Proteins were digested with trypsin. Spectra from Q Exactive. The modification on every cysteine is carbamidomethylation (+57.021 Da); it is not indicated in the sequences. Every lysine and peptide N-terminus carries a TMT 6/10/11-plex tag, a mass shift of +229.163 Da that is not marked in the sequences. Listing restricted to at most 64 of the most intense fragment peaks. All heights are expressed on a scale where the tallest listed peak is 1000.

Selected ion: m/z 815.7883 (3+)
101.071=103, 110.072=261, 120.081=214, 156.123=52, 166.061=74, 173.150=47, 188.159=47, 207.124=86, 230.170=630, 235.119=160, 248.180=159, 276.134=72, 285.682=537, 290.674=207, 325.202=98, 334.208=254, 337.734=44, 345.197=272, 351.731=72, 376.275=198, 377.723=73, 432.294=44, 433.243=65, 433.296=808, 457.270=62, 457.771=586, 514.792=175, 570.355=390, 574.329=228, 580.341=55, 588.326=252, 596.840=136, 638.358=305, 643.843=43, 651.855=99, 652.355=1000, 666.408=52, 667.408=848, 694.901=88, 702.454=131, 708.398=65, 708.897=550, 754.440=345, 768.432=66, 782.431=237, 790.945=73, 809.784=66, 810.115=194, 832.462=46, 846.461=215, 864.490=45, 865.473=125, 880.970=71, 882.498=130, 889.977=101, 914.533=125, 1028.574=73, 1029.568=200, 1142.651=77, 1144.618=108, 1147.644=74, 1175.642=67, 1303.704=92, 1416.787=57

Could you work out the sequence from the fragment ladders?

The precursor, m/z 815.7883 with charge state 3+, has neutral mass 2444.343 Da.

Starting from water plus a proton (19.018), the y series reads from the C-terminus:
y1 376.275: +357.257 = K(+229.16)
y2 433.296: +57.021 = G
y3 570.355: +137.059 = H
y4 667.408: +97.053 = P
y5 754.440: +87.032 = S
y6 882.498: +128.058 = Q
y7 1029.568: +147.070 = F
y8 1142.651: +113.083 = L/I
Last y -> MH+ (whole peptide): 1302.70 = an unassigned stretch

In the b series, reading runs from the N-terminus and begins at a proton (1.007):
b1 345.197: +344.190 = D with the terminal +229.16
b2 702.454: +357.257 = K(+229.16)
b4 914.533: +212.079 = maybe D + P; order not shown
b5 1028.574: +114.041 = N
b6 1175.642: +147.068 = F
b7 1303.704: +128.062 = Q
b8 1416.787: +113.083 = L/I

These singly charged ions give only part of the sequence: DK<212.079>NFQLFQSPHGK. Leu and Ile weigh the same, so both are written L.

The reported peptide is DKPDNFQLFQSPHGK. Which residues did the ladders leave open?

Gap 212.079 -> PD (212.080)
Calculated mass 2444.342 Da; observed 2444.343 Da.

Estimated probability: 99%
What each peak is: [(652.355, "b7(2+)"), (667.408, "y4"), (433.296, "y2"), (230.170, "intact tag"), (457.771, "b4(2+)"), (708.897, "b8(2+)"), (285.682, "y3(2+)"), (570.355, "y3"), (754.440, "y5"), (345.197, "b1"), (110.072, "immonium H"), (334.208, "y4(2+)"), (588.326, "b6(2+)"), (782.431, "b9(2+)"), (846.461, "b10(2+)"), (120.081, "immonium F"), (1029.568, "y7"), (376.275, "y1"), (810.115, "prec-NH3(3+)"), (514.792, "b5(2+)"), (235.119, "int(PH)"), (702.454, "b2"), (882.498, "y6"), (865.473, "y6-NH3"), (914.533, "b4"), (101.071, "immonium Q"), (889.977, "b11(2+)"), (1303.704, "b7"), (207.124, "int(PH-CO)"), (1142.651, "y8"), (1147.644, "a6"), (1028.574, "b5"), (377.723, "y5(2+)"), (276.134, "int(FQ)"), (351.731, "b2(2+)"), (880.970, "b11-H2O(2+)"), (1175.642, "b6"), (809.784, "prec-H2O(3+)"), (433.243, "y6-NH3(2+)"), (1416.787, "b8"), (864.490, "y6-H2O"), (643.843, "b7-NH3(2+)")]